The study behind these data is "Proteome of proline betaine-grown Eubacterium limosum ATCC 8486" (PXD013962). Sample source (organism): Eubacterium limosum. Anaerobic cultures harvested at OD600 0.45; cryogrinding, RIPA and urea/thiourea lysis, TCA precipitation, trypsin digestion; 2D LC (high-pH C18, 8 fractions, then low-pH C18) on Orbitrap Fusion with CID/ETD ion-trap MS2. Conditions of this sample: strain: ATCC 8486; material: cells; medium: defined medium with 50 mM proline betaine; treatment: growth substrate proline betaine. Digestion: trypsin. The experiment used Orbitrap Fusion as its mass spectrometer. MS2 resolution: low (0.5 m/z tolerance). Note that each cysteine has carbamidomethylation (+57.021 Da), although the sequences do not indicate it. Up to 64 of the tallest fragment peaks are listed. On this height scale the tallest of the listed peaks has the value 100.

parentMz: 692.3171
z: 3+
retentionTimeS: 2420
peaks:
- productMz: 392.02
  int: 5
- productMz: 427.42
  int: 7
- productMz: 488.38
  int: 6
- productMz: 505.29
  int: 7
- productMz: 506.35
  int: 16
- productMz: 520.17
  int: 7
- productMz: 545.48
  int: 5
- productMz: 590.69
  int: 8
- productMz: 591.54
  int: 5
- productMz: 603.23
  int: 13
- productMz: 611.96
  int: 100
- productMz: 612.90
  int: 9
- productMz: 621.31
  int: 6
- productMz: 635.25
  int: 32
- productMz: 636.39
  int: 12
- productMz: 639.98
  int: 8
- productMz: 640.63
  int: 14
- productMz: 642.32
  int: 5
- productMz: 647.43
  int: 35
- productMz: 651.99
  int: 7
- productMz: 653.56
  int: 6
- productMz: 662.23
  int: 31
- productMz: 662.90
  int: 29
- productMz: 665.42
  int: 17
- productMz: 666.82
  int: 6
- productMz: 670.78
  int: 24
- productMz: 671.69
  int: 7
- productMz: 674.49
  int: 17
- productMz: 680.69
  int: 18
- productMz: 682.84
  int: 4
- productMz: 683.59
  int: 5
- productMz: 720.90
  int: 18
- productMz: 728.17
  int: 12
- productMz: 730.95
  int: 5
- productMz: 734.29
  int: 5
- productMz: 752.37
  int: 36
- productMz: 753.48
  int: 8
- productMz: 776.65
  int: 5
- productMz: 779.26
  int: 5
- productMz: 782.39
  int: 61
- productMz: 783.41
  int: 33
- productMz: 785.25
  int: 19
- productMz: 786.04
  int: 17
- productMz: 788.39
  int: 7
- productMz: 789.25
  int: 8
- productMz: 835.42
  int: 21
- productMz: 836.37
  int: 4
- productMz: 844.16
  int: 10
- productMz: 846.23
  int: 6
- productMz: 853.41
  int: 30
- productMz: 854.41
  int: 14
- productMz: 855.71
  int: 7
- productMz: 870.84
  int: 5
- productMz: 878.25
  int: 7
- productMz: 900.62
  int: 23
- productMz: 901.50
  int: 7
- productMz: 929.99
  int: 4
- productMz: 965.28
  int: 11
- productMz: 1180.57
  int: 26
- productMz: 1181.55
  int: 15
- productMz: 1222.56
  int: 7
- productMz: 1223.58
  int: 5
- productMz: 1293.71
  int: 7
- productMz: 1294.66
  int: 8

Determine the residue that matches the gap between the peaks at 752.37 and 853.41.
They sit 101.04 apart, and that matches threonine (T) (residue mass 101.05).

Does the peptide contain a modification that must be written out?
No, there is none to report.

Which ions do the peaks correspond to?
506.35 -> b5+, 520.17 -> y4+, 590.69 -> b11++, 611.96 -> y10++, 621.31 -> b6+, 635.25 -> y5+, 636.39 -> y5+ M+1, 647.43 -> b12++, 662.23 -> y11++, 720.90 -> b13++, 728.17 -> y12++, 734.29 -> b7-H2O+, 752.37 -> b7+, 753.48 -> b7+ M+1, 782.39 -> y6+, 783.41 -> y6+ M+1, 785.25 -> y13++, 844.16 -> b15++, 853.41 -> b8+, 854.41 -> b8+ M+1, 900.62 -> b16++, 965.28 -> b17++, 1180.57 -> b11+, 1181.55 -> b11+ M+1, 1222.56 -> y10+, 1223.58 -> y10+ M+1, 1293.71 -> b12+

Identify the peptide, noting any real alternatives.
1. YGTALDMTPDDLFDMIEK [high, 99%]

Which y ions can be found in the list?
y4, y5, y6, y10, y11, y12 and y13.

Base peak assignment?
m/z 611.96 is y10++: the last 10 residues (PDDLFDMIEK), charge 2+.

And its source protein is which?
Phosphomethylpyrimidine synthase (B2M23_05590, A0AAC9QT29), residues 133 to 150; the same sequence is also encoded elsewhere (other genes: 2).